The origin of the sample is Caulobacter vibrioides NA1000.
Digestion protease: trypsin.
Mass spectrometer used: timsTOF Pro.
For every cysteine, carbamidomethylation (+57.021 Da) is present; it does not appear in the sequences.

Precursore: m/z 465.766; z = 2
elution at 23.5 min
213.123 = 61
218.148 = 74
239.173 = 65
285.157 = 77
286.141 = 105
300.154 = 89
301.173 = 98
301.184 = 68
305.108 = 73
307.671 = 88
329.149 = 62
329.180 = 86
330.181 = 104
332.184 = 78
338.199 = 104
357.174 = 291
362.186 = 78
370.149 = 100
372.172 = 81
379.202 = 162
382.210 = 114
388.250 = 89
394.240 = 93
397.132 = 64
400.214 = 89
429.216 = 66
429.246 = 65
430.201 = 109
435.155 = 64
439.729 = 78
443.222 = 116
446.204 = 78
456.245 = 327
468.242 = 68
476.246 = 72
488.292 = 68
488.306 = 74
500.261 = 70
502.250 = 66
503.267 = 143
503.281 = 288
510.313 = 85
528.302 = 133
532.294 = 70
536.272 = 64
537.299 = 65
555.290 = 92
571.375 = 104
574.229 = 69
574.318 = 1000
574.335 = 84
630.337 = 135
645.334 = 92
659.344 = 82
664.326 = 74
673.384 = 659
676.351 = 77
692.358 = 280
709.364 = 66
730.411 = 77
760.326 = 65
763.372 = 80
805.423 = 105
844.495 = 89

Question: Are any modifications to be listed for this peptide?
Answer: No, none to report.

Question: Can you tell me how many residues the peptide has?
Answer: Length: 10 residues.

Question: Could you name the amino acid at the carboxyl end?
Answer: Lysine [K].

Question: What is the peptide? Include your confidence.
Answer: SGLVADAVAK - almost certain, 99%

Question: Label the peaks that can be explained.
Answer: y2 = 218.148, internal VADA = 357.174, y4 = 388.250, y5 = 503.281, y6 = 574.318, y7 = 673.384

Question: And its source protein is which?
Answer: Methylmalonyl-CoA mutase beta subunit (CCNA_02458, A0A0H3C946), residues 403 to 412.

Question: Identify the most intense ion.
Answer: The signal at m/z 574.318 is annotated y6: the last 6 residues (ADAVAK), charge 1+.

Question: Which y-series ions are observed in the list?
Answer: y2, y4, y5, y6 and y7.